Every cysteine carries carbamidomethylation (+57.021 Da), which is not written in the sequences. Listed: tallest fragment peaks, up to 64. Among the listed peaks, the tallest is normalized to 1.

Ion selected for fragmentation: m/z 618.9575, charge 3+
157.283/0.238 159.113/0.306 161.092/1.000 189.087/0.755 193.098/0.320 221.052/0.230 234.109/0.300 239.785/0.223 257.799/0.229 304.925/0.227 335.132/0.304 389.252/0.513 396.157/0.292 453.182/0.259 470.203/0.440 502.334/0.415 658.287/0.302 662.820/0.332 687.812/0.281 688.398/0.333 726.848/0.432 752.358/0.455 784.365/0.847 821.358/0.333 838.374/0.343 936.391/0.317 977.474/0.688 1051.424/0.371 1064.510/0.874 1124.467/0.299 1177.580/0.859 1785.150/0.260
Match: TSVDGAM(+15.99)LSCEADINKK - very high
Chemical formula: C74H127N21O30S2 | Monoisotopic mass: 1853.8499 Da | Mass error: +0.4 ppm | From protein: DOMON domain-containing protein (RvY_13107-1, A0A1D1VLS2) | Position in protein: 136-152 | Observed mass: 1853.851 Da
Matched peaks: a2 = 161.092; b2 = 189.087; y3 = 389.252; y4 = 502.334; y11(2+) = 662.820; y6 = 688.398; y13(2+) = 726.848; y14-CH4SO(2+) = 752.358; y14(2+) = 784.365; y8 = 977.474; y9 = 1064.510; y10 = 1177.580

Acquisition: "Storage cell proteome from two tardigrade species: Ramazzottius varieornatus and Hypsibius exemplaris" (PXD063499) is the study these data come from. Organisms in this study: Ramazzottius varieornatus and Hypsibius exemplaris. Two tardigrade species with different desiccation tolerance were compared by proteomics of their isolated storage cells, aiming to identify protein differences that could explain the tolerance disparity. Storage cells were isolated from starved adult animals of each species. Experimental condition: material: storage cells; treatment: starved 48 h. Protein cleavage by trypsin. Spectra were recorded on Orbitrap Exploris 480 using HCD fragmentation.